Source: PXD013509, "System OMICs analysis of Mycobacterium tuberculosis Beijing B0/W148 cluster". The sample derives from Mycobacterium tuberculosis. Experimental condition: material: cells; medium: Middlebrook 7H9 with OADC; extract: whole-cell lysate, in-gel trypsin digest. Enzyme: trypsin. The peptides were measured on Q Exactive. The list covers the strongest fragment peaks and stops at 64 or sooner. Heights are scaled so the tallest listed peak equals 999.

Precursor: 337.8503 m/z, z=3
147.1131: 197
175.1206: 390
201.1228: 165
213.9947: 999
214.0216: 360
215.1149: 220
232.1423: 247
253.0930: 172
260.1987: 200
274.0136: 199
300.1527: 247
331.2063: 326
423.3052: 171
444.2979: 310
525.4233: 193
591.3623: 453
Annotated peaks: 175.1206 y1, 215.1149 y2-NH3, 232.1423 y2, 253.0930 int. DH, 331.2063 y3, 444.2979 y4, 591.3623 y5
Shortlist:
* APDHFLVGR, probability 99%
Mods: none
Calculated monoisotopic mass: 1010.5298 Da
Bond coverage: 5 of 8
From protein: UPF0336 protein Rv0504c (Rv0504c, P9WFK3)
Protein positions: 17-25
Species: Mycobacterium tuberculosis